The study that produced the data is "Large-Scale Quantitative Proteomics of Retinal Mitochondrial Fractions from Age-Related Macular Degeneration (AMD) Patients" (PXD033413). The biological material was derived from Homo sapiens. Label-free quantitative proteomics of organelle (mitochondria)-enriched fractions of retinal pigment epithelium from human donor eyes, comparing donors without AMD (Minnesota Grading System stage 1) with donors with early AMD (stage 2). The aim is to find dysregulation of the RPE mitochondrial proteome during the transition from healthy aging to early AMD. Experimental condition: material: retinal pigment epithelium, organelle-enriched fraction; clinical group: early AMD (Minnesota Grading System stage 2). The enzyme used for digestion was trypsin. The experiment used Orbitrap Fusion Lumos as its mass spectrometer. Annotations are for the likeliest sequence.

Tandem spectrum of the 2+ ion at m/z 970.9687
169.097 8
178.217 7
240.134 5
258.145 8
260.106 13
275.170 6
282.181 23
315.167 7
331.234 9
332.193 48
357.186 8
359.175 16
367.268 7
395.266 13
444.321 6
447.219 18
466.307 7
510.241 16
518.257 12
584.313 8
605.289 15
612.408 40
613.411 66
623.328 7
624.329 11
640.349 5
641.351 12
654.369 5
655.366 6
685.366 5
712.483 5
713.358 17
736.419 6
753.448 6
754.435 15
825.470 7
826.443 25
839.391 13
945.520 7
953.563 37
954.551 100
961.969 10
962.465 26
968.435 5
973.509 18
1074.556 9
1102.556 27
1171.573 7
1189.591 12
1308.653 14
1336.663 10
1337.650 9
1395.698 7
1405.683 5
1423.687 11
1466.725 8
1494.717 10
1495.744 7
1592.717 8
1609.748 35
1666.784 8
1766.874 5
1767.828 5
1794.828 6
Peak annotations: y2 275.170; y3 332.193; y4 447.219; y5 518.257; y6 605.289; y8 839.391; y9 968.435; b3 357.186; b5 584.313; b6 713.358; b7 826.443; b8 973.509; b9 1102.556; b10 1189.591; b11 1336.663; b12 1423.687; b13 1494.717; b14 1609.748; b15 1666.784; b16 1794.828; y2-NH3 258.145; y3-NH3 315.167; b10-H2O 1171.573; b12-H2O 1405.683; b14-NH3 1592.717; a6 685.366; a8 945.520; a9 1074.556; a11 1308.653; a12 1395.698; a13 1466.725; prec-H2O++ 961.969; prec-NH3++ 962.465
Candidates:
1. RAEVQELFESFSADGQK	firm, 99%
Modified residues: none
Calculated monoisotopic mass: 1939.9276 Da
Explained intensity: 47%
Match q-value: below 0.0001
Stretches of unproven order: R1-E3, V4-Q5